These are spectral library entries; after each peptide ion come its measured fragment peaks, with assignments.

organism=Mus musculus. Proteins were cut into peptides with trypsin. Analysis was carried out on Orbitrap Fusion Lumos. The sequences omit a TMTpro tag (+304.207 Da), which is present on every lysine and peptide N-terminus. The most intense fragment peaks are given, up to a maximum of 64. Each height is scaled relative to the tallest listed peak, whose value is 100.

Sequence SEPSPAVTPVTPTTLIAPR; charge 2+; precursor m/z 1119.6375
[110.763] 6, [112.306] 5, [116.611] 5,
[122.066] 5, [144.277] 6, [149.200] 8,
[149.218] 16, [149.229] 8, [149.305] 6,
[175.119] 9 [y1+], [223.901] 9, [230.170] 13,
[233.179] 13, [266.954] 8, [272.171] 10 [y2+],
[305.213] 11 [intact tag], [321.208] 8, [343.208] 10 [y3+],
[353.523] 9, [381.212] 8, [392.245] 26 [b1+],
[492.611] 9, [493.294] 26 [a2+], [521.289] 88 [b2+],
[620.472] 9, [677.380] 17 [a4+], [689.303] 10,
[705.373] 33 [b4+], [734.888] 8, [768.455] 9,
[868.521] 18 [y8+], [873.466] 11 [b6+], [944.536] 11 [a7+],
[972.529] 25 [b7+], [1055.558] 10 [b8-H2O+], [1073.579] 17 [b8+],
[1088.626] 11, [1098.127] 12, [1165.689] 23 [y11+],
[1166.696] 67, [1239.166] 10, [1266.741] 23 [y12+],
[1362.731] 9, [1365.814] 16 [y13+], [1490.878] 14,
[1533.907] 23 [y15+], [1534.902] 57, [1621.961] 12,
[1674.967] 15, [1717.988] 19 [y17+], [1718.986] 100,
[1848.014] 12, [1935.051] 16, [2221.242] 12
Assignment confidence: 99%

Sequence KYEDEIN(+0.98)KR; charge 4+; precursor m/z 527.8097
[110.072] 4, [120.080] 5, [136.076] 2 [immonium Y],
[147.076] 3, [158.092] 2 [y1-NH3+], [175.119] 12 [y1+],
[207.113] 2, [230.170] 10, [232.177] 2,
[235.107] 3, [294.144] 10, [303.713] 5,
[323.224] 5, [369.261] 4 [b1++], [388.288] 5,
[446.284] 2, [447.283] 5, [451.320] 4,
[452.303] 15, [510.288] 2, [572.325] 2,
[579.323] 3, [582.398] 2, [607.420] 100 [y2+],
[692.407] 3, [705.417] 4 [y3-NH3+], [727.429] 2,
[750.901] 3, [835.531] 5 [y4+], [854.467] 2,
[881.489] 3, [899.581] 8, [955.539] 2,
[964.573] 23 [y5+], [990.624] 3, [1029.621] 3 [b3+],
[1054.109] 5, [1079.599] 4 [y6+], [1144.647] 19 [b4+],
[1245.698] 2 [a5+], [1273.691] 14 [b5+], [1341.658] 5,
[1371.698] 5 [y8+], [1426.768] 3, [1501.800] 28 [b7+],
[1581.000] 3, [1625.820] 2, [1627.802] 3,
[1630.810] 2, [1636.825] 4, [1639.826] 2,
[1642.857] 8, [1664.833] 3, [1671.857] 3,
[1721.920] 2, [1785.936] 5, [1793.960] 21,
[1797.977] 38, [1815.933] 2, [1877.046] 2,
[1879.051] 4, [1931.051] 3, [1947.078] 10,
[1976.067] 3
Assignment confidence: 99%